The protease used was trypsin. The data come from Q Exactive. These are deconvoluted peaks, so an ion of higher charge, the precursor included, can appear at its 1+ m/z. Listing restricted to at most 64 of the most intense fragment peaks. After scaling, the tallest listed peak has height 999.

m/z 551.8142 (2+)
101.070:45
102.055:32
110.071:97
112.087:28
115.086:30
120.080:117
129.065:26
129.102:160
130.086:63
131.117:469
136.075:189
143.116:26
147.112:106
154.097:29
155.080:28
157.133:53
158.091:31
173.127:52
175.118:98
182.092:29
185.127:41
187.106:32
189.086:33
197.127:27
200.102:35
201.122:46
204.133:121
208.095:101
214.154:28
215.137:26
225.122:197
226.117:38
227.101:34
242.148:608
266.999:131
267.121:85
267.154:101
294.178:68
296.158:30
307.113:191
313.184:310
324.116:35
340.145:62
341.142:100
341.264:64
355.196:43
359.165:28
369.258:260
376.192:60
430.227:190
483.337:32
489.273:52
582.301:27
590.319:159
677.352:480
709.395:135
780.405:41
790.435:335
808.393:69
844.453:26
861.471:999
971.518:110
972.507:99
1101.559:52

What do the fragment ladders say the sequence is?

Precursor at m/z 551.8142 and 2+, hence neutral mass 1101.614 Da.

y ladder, starting at 19.018 for water plus a proton, read from the C-terminus:
y1 175.118: +156.100 = R
y3 376.192: +201.074 = a mass that would fit N + S
y4 489.273: +113.081 = L/I
y5 590.319: +101.046 = T
y6 677.352: +87.033 = S
y7 790.435: +113.083 = L/I
y8 861.471: +71.036 = A
Taking the last y ion from MH+ leaves 241.15 = a mass that would fit L/I + Q

b ions: N-terminus first, starting mass one proton (1.007):
b2 242.148: +241.141 = a mass that would fit L/I + Q
b3 313.184: +71.036 = A

These singly charged ions give only part of the sequence: <gap 241.141>ALSTL<gap 201.074>R. Mass does not tell L from I, so L stands for either.

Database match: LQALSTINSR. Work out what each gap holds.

Gap 241.141 -> LQ (241.143)
Gap 201.074 -> NS (201.075)
Whole peptide: calculated 1101.614 Da, measured 1101.614.

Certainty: 99%
Ion assignments:
101.070	immonium Q
112.087	immonium R-NH3
157.133	int. AL-CO
158.091	y(1)-NH3
173.127	int. LS-CO
175.118	y(1)
185.127	int. AL
189.086	int. ST
197.127	int. TI-H2O
200.102	int. QA
201.122	int. LS
214.154	a(2)
215.137	int. TI
225.122	b(2)-NH3
242.148	b(2)
296.158	b(3)-NH3
313.184	b(3)
359.165	y(3)-NH3
376.192	y(3)
489.273	y(4)
590.319	y(5)
677.352	y(6)
790.435	y(7)
844.453	y(8)-NH3
861.471	y(8)
971.518	y(9)-H2O
972.507	y(9)-NH3